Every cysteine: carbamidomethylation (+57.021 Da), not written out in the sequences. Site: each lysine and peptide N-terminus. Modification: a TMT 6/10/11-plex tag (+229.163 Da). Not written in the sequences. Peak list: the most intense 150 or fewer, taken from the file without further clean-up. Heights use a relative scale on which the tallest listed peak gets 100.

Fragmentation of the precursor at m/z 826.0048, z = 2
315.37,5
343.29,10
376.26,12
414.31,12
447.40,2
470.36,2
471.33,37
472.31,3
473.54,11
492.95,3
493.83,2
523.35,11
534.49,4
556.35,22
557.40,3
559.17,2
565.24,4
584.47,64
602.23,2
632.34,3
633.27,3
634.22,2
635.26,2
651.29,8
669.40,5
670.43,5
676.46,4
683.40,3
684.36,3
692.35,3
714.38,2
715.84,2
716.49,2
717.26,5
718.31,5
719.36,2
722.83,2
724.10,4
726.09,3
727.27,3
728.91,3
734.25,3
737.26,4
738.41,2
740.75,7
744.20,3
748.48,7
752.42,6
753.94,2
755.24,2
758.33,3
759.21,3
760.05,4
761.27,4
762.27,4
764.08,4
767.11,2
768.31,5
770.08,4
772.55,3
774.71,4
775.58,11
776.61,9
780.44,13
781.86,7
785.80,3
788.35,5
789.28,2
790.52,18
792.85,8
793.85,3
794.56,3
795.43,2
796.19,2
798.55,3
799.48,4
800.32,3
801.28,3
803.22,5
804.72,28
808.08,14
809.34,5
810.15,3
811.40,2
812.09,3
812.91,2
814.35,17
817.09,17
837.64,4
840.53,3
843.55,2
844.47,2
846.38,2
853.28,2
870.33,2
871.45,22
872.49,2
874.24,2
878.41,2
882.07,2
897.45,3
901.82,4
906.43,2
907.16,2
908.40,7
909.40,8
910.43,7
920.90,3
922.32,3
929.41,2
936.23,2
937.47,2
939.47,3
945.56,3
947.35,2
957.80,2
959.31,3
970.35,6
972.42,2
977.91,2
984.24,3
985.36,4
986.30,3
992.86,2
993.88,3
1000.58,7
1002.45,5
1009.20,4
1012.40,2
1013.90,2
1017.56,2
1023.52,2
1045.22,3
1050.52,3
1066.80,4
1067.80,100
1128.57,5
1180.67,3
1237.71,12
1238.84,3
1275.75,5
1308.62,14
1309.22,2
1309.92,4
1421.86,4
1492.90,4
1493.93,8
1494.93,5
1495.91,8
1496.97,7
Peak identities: {"376.26": "y1+ +K", "523.35": "y2+ +F", "651.29": "y3+ +Q", "814.35": "y4+ +Y", "871.45": "y5+ +G", "1067.80": "y7+ +PV", "1180.67": "y8+ +L", "1237.71": "y9+ +G", "1308.62": "y10+ +A", "343.29": "b1+ +L", "414.31": "b2+ +A", "471.33": "b3+ +G", "584.47": "b4+ +L", "780.44": "b6+ +PV", "1000.58": "b8+ +GY", "1128.57": "b9+ +Q", "1275.75": "b10+ +F", "556.35": "a4+", "817.09": "precursor-H2O++", "472.31": "b3+ isotope", "872.49": "y5+ isotope", "1238.84": "y9+ isotope"}
Best candidate: LAGLPVGYQFK
Confidence: 0.99
Modifications: only the fixed ones
Calculated mass: 1649.9911 Da
Precursor mass error: +2.4 ppm
Matched intensity: 44%
Bond coverage: 9 of 10
Source protein: Protein sidekick-2 (SDK2, Q58EX2)
Protein's organism: Homo sapiens
Measured neutral mass: 1649.995 Da
Residues whose order the peaks leave open: P5-V6

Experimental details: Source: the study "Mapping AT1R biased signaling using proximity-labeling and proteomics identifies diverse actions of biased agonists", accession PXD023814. The sample originates from Homo sapiens. Recorded for this sample: material: cells (streptavidin-enriched proximity-labeled proteins); genotype: doxycycline-inducible AT1R-APEX overexpression; extract: biotin-streptavidin enrichment; method: TMT multiplexed labeling, Orbitrap. Protein digestion was performed with trypsin. Fragment ions were generated by CID. Fragment tolerance: 0.5 m/z.